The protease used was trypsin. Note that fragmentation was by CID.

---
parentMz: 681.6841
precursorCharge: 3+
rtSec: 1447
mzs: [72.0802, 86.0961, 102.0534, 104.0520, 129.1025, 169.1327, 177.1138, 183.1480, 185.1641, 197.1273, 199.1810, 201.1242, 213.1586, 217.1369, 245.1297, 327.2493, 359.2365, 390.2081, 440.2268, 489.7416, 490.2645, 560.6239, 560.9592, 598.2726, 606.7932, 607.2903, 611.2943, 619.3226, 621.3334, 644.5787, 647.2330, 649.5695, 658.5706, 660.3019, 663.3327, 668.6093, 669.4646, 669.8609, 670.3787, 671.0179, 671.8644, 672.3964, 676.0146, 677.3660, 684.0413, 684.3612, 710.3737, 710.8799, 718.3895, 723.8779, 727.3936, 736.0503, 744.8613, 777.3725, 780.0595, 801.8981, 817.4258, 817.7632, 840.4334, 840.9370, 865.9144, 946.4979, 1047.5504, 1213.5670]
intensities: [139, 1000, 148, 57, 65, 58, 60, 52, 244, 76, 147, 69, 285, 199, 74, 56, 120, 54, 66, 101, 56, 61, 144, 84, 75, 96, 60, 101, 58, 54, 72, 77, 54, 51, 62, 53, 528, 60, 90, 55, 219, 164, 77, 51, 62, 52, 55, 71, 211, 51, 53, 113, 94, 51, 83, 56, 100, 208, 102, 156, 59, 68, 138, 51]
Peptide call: VRGYYANTATDIVEMALR
Estimated probability: 99%
Modified residues: none; Calculated mass: 2042.0255 Da; Precursor mass error: +2.4 ppm; Intensity explained: 36%; Bond coverage: 9 of 17; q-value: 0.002; Neutral mass: 2042.030 Da; Order not fixed by the main ion series: V1-G3, Y4-A6, N7-A9, A16-R18
Labelled peaks: y_3 (359.2365), y_5 (619.3226), y_6 (718.3895), y_8 (946.4979), y_9 (1047.5504), y_15^2 (865.9144), b_6 (710.3737), b_11^2 (606.7932), b_12^2 (663.3327), b_14^2 (777.3725), b_9-H2O^2 (489.7416), b_11-NH3^2 (598.2726), precursor-NH3^3 (676.0146), V immonium (72.0802), L/I immonium (86.0961), E immonium (102.0534), M immonium (104.0520), b_11^2 isotope (607.2903)